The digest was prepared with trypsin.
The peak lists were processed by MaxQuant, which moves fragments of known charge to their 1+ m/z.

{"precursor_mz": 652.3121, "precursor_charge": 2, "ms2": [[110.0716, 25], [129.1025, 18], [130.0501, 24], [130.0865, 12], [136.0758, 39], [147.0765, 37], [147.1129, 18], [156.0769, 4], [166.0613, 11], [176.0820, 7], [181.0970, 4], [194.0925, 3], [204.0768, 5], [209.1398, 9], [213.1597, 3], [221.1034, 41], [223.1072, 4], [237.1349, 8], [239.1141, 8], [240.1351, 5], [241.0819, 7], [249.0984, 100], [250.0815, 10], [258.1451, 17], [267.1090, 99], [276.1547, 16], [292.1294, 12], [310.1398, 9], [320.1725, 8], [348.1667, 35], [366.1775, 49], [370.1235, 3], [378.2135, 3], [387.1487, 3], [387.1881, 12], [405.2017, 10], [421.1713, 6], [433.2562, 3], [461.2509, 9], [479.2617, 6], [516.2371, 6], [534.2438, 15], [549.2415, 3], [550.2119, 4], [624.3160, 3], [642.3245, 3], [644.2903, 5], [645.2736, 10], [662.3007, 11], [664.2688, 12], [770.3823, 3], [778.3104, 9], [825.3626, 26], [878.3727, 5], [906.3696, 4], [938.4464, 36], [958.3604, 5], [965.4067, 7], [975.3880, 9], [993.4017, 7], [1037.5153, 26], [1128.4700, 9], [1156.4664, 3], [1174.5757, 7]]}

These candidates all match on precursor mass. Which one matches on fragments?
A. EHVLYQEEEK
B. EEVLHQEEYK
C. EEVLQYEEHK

Chosen: A (EHVLYQEEEK). Number of matched b and y ions: 14 for A, 2 for B and 2 for C.

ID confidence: 0.99
Identified fragments: 249.0984 b2-H2O, 267.1090 b2, 366.1775 b3, 136.0758 Y immonium, 938.4464 y7, 348.1667 b3-H2O, 825.3626 y6, 1037.5153 y8, 110.0716 H immonium, 129.1025 y1-H2O, 147.1129 y1, 258.1451 y2-H2O, 276.1547 y2, 534.2438 y4, 130.0865 y1-NH3, 387.1881 y3-H2O, 292.1294 internal YQ, 662.3007 y5, 405.2017 y3, 645.2736 y5-NH3, 461.2509 b4-H2O, 209.1398 internal HV-CO, 237.1349 internal HV, 239.1141 a2, 1174.5757 y9, 421.1713 internal YQE, 479.2617 b4, 644.2903 y5-H2O, 550.2119 internal YQEE, 387.1487 internal QEE, 213.1597 internal VL, 642.3245 b5, 770.3823 b6, 624.3160 b5-H2O